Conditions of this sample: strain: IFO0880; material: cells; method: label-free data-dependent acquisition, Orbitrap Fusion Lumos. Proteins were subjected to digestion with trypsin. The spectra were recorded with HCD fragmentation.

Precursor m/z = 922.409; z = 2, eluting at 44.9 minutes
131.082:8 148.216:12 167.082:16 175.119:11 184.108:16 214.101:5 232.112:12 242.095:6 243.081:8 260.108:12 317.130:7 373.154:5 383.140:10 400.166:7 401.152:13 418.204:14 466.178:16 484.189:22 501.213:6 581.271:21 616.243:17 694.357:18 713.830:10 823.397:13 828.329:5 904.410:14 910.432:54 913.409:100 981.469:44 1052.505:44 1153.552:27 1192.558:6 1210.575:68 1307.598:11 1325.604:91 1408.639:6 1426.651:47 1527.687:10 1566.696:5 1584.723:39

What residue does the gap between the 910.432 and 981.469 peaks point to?
A residue mass of 71.037, that of alanine (A), matches the observed gap of 71.037.

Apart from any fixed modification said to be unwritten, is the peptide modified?
Modifications to report: none.

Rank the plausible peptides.
QMGTTDGTAASELYNER
ID confidence: secure, 99%
Lower-ranked matches: none

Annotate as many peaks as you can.
175.12 = y1, 232.11 = a2, 242.10 = b2-H2O, 243.08 = b2-NH3, 260.11 = b2, 317.13 = b3, 400.17 = b4-H2O, 401.15 = b4-NH3, 418.20 = y3, 501.21 = b5-H2O, 581.27 = y4, 616.24 = b6-H2O, 694.36 = y5, 713.83 = y13^2, 823.40 = y6, 910.43 = y7, 913.41 = parent-H2O^2, 981.47 = y8, 1052.51 = y9, 1153.55 = y10, 1192.56 = y11-H2O, 1210.58 = y11, 1307.60 = y12-H2O, 1325.60 = y12, 1408.64 = y13-H2O, 1426.65 = y13, 1527.69 = y14, 1584.72 = y15

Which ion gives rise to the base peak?
The ion at m/z 913.409 is parent-H2O^2, corresponding to the whole peptide after loss of water.